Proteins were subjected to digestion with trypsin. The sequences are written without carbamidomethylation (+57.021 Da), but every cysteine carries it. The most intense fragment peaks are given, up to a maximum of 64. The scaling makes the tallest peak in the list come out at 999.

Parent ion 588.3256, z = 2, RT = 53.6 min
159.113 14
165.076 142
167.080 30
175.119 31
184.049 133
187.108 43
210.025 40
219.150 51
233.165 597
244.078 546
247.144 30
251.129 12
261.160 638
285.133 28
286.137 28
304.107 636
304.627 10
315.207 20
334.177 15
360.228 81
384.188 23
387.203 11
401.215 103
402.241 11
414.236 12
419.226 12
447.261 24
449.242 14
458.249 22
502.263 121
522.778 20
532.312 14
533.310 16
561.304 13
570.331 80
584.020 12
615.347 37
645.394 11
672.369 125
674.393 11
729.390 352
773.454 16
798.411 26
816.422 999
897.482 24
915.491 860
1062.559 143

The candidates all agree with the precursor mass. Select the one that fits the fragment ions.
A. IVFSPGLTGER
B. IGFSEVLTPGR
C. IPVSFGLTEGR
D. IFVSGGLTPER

The answer is IFVSGGLTPER, option D.

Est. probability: 99%
Assigned peaks:
* 159.11 = internal-VS-CO
* 175.12 = y1
* 187.11 = internal-VS
* 219.15 = internal-FV-CO
* 233.17 = a2
* 247.14 = internal-FV
* 261.16 = b2
* 334.18 = internal-FVS
* 360.23 = b3
* 384.19 = y3-NH3
* 401.22 = y3
* 447.26 = b4
* 449.24 = y9-H2O(2+)
* 458.25 = y9(2+)
* 502.26 = y4
* 522.78 = y10-H2O(2+)
* 533.31 = a6
* 561.30 = b6
* 615.35 = y5
* 672.37 = y6
* 674.39 = b7
* 729.39 = y7
* 798.41 = y8-H2O
* 816.42 = y8
* 897.48 = y9-H2O
* 915.49 = y9
* 1062.56 = y10